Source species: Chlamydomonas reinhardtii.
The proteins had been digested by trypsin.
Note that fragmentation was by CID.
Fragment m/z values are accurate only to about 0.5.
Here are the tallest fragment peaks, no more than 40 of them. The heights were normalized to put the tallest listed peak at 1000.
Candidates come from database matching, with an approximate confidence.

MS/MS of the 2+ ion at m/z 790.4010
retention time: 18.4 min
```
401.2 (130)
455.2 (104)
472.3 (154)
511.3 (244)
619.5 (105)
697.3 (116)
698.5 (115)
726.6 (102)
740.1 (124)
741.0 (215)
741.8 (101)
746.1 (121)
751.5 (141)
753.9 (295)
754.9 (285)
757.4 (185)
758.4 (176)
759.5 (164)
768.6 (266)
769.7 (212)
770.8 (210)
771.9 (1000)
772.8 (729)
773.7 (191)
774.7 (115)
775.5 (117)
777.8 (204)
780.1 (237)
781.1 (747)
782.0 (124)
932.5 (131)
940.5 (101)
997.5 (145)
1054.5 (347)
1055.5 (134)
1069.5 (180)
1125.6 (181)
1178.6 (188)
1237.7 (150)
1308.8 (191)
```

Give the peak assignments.
precursor-H2O²⁺ at 781.1, y14 at 1054.5, y5 at 511.3, b19 at 1308.8, y16-H2O at 1178.6, y15 at 1125.6, b16 at 1069.5, b18 at 1237.7, y13 at 997.5, y9-H2O at 751.5, y14 iso1 at 1055.5, b10 at 697.3, y19²⁺ at 698.5, b6 at 455.2, y12 at 940.5

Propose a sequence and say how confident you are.
LAGAAAAGGGGGGGGSPAAPR
Conf.: very high, 99%

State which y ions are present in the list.
y5, y12, y13, y14, y15 and y19.

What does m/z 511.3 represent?
m/z 511.3 is y5: the last 5 residues (PAAPR), charge 1+.

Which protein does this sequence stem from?
Uncharacterized protein (CHLRE_10g449950v5, A0A2K3DB43), residues 1372 to 1392.

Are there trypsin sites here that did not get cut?
No missed sites.